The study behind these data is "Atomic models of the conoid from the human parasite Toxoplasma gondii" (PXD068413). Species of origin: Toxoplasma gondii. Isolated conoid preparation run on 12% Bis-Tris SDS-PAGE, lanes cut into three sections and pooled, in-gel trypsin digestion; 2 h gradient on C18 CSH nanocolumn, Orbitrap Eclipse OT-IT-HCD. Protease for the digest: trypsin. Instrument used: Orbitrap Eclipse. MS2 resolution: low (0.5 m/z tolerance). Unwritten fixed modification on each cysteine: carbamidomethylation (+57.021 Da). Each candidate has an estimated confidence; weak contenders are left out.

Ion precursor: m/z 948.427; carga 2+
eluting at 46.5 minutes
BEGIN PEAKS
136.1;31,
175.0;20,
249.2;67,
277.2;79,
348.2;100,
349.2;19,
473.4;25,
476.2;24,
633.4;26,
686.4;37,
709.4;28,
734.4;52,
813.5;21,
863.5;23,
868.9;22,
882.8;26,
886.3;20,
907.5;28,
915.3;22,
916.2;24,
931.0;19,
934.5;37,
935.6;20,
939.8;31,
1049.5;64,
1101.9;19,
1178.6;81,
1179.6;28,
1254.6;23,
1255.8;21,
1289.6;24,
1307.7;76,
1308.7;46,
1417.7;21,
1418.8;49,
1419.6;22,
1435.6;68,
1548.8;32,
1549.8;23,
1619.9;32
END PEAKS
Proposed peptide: YLALQEEDAETCSGPGR
Confidence: 0.99
Modified residues: only the fixed ones
Calculated mass: 1894.8367 Da
Matched intensity: 69%
Bond coverage: 12 of 16
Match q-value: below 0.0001
Source protein: DEAD/DEAH box helicase domain-containing protein (TGME49_208842, S8GUT9)
Protein positions: 474-490
Protein's organism: Toxoplasma gondii
Neutral mass: 1894.839 Da
Annotated peaks:
* 175.0 = y1 +R
* 473.4 = y5
* 633.4 = y6 +C
* 734.4 = y7 +T
* 863.5 = y8 +E
* 934.5 = y9 +A
* 1049.5 = y10 +D
* 1178.6 = y11 +E
* 1307.7 = y12 +E
* 1435.6 = y13 +Q
* 1548.8 = y14 +L
* 1619.9 = y15 +A
* 277.2 = b2 +YL
* 348.2 = b3 +A
* 1289.6 = y12-H2O
* 1417.7 = y13-H2O
* 709.4 = y13-H2O^2
* 249.2 = a2
* 939.8 = prec-H2O^2
* 935.6 = y9 M+1
* 1179.6 = y11 M+1
* 1308.7 = y12 M+1